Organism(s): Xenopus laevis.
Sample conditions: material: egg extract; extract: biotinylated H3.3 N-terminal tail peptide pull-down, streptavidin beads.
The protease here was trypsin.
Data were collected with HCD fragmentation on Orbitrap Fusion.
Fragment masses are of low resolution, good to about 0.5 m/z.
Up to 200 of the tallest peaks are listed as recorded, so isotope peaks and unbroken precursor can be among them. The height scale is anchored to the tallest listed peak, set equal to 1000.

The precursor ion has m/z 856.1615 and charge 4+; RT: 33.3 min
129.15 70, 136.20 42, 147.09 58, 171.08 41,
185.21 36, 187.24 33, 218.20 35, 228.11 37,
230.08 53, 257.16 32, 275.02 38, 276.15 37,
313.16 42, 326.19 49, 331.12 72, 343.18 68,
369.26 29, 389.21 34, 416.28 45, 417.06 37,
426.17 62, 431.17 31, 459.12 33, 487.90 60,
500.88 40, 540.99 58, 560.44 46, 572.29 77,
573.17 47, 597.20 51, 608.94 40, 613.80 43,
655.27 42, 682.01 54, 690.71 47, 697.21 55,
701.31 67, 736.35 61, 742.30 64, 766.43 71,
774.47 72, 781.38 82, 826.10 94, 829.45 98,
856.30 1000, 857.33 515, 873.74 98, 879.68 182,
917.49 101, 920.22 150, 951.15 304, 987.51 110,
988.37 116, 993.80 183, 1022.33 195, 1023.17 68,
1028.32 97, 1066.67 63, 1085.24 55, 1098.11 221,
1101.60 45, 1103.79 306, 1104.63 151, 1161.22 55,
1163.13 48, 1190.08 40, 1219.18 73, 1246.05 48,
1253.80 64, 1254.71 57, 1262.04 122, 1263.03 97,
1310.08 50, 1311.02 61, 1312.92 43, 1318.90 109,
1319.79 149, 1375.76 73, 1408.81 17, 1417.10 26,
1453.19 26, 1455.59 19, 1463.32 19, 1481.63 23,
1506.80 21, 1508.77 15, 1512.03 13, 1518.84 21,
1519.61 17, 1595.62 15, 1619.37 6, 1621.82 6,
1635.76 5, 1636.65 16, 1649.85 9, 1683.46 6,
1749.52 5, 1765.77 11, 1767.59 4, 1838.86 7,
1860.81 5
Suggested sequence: IGGDTGATINSNDYGFGGQKRPLDDGDQPEAKK, very strong
Chemical formula: C144H225N43O54; Backbone bonds with an ion: 11 of 32; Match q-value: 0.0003; Protein match: Far upstream element-binding protein 1 (fubp1.L, Q6IRB9); Position in protein: 34-66
Peak identities: y1 147.09; y2 275.02; y17 1838.86; y17^2 920.22; y17^3 613.80; y19^2 1022.33; y19^3 682.01; y23^2 1262.04; y24^2 1318.90; y24^3 879.68; y25^3 917.49; b2 171.08; b3 228.11; b4 343.18; b12 1101.60; y1-H2O 129.15; y2-H2O 257.16; b5-H2O 426.17; b8-H2O 655.27; a5 416.28; a15 1408.81; y26^3 or b28^3 951.15; y9 or b11 987.51; y18^2 or y28^3 993.80; y20^2 or y32^3 1103.79; imm Y 136.20